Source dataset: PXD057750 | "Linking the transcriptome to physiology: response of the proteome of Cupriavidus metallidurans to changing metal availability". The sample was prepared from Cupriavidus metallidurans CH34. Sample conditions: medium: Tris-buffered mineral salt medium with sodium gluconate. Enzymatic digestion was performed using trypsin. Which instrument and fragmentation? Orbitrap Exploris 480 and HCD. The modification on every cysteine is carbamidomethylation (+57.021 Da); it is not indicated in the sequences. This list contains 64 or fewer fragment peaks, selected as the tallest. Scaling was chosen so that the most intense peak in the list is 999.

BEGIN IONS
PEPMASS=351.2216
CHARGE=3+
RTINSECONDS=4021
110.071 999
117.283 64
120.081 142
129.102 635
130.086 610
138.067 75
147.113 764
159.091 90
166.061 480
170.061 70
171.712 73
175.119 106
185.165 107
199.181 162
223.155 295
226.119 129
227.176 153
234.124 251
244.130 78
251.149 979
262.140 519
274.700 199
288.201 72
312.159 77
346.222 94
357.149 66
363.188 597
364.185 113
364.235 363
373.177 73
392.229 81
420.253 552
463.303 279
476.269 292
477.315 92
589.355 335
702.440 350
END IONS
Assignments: 147.11 y1; 262.14 y2; 363.19 y3; 476.27 y4; 589.36 y5; 702.44 y6; 420.25 y7²⁺; 463.30 b4; 129.10 y1-H2O; 130.09 y1-NH3; 244.13 y2-H2O; 185.17 a2; 199.18 internal LL-CO; 223.16 internal IH-CO; 227.18 internal LL; 251.15 internal IH; 364.24 internal IHL; 477.32 internal IHLL; 110.07 immonium H
First choice: VIHLLLTDK (99%)
PTMs: none | Formula: C49H86N12O13 | Calculated monoisotopic mass: 1050.6437 Da | Precursor mass error: -0.7 ppm | Bonds covered: 7 of 8 | From protein: Transcriptional regulator (Rmet_3884, Q1LGH4) | Protein's organism: Cupriavidus metallidurans | Order not fixed by the main ion series: V1-I2